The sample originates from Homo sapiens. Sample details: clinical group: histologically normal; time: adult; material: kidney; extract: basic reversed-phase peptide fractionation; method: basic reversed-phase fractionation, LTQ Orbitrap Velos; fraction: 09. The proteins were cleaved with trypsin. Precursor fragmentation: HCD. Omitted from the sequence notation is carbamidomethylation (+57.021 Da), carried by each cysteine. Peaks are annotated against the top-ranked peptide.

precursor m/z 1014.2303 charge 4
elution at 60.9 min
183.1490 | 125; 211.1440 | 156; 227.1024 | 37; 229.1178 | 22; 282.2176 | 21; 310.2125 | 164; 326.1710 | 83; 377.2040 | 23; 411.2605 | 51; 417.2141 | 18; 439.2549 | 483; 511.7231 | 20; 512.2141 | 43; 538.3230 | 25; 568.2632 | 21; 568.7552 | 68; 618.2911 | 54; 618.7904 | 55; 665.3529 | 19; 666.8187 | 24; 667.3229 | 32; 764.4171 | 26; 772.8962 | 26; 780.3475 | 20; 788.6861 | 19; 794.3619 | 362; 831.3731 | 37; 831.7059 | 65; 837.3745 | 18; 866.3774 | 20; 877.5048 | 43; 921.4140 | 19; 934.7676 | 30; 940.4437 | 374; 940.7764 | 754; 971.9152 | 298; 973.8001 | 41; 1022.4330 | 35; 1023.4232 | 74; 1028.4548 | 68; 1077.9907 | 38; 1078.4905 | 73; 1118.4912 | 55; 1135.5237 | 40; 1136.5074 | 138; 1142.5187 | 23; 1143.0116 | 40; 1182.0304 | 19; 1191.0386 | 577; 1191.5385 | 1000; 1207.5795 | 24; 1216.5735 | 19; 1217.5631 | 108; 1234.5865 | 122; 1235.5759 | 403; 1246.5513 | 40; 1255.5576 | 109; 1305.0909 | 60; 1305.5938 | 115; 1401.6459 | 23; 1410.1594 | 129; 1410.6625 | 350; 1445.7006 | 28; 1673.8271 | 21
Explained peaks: y3 (377.2040), y13++ (837.3745), y16++ (971.9152), y17++ (1028.4548), y18++ (1077.9907), y19++ (1142.5187), y20++ (1191.0386), y20+++ (794.3619), y21++ (1255.5576), y22++ (1305.0909), y24++ (1410.1594), y24+++ (940.4437), b9 (1023.4232), b10 (1136.5074), b11 (1235.5759), b13 (1445.7006), b15 (1673.8271), y20-H2O++ (1182.0304), y21-H2O++ (1246.5513), y24-NH3++ (1401.6459), b4-H2O (417.2141), b10-H2O (1118.4912), b11-H2O (1217.5631), a11 (1207.5795), int(PI-CO) (183.1490), int(PI) (211.1440), int(EP) (227.1024), int(VE) (229.1178), int(LVP) (310.2125), int(VEP) (326.1710), int(PIVE) (439.2549), int(PIVEPE) (665.3529), y24+++ M+1 (940.7764), y18++ M+1 (1078.4905), y19++ M+1 (1143.0116), y20++ M+1 (1191.5385), y22++ M+1 (1305.5938), y24++ M+1 (1410.6625)
Proposed peptide: YASICQQN(+0.98)GLVPIVEPEVIPDGDHDLEHCQYVTEK 55% / YASICQQ(+0.98)NGLVPIVEPEVIPDGDHDLEHCQYVTEK 15% / YASICQ(+0.98)QNGLVPIVEPEVIPDGDHDLEHCQYVTEK 15%
Positional isomers that this scan does not fully resolve.
Species: Homo sapiens